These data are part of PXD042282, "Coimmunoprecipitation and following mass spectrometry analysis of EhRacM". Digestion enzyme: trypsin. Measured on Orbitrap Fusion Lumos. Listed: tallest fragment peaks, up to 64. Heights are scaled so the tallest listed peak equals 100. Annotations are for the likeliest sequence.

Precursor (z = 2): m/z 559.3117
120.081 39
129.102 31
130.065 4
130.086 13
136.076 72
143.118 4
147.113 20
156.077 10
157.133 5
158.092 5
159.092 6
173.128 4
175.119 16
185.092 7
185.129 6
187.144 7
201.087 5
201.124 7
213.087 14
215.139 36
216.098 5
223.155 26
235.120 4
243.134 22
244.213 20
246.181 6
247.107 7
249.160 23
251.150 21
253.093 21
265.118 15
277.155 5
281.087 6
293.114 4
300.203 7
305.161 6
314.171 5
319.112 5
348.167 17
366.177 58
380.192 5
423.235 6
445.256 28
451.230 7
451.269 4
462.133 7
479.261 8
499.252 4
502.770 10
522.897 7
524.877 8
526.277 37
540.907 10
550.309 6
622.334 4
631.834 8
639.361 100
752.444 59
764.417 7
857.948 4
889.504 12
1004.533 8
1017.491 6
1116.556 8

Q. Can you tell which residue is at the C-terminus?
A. That is arginine (R).

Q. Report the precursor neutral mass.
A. 1116.609 Da [(m/z − 1.00728) × 2].

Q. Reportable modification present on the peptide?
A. No modifications to list.

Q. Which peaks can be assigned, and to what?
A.
| m/z | ion |
|---|---|
| 120.081 | F immonium |
| 158.092 | y(1)-NH3 |
| 175.119 | y(1) |
| 201.124 | a(2) |
| 223.155 | int. HI-CO |
| 251.150 | int. HI |
| 253.093 | int. DH |
| 305.161 | y(2)-NH3 |
| 348.167 | b(3)-H2O |
| 366.177 | b(3) |
| 445.256 | y(7)(2+) |
| 451.269 | a(4) |
| 479.261 | b(4) |
| 502.770 | y(8)(2+) |
| 526.277 | y(4) |
| 550.309 | parent-H2O(2+) |
| 622.334 | y(5)-NH3 |
| 639.361 | y(5) |
| 752.444 | y(6) |
| 889.504 | y(7) |
| 1004.533 | y(8) |

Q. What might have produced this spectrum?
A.
* IDHILGFFR (0.99)

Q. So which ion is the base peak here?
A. The ion y(5) gives the peak at m/z 639.361; it corresponds to the last 5 residues (LGFFR), charge 1+.

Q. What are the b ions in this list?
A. b3 and b4.

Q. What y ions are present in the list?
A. y1, y4, y5, y6, y7 and y8.

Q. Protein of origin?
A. 4-alpha-glucanotransferase (EHI_148560, C4LT26), residues 531 to 539 (shared; other genes: 1).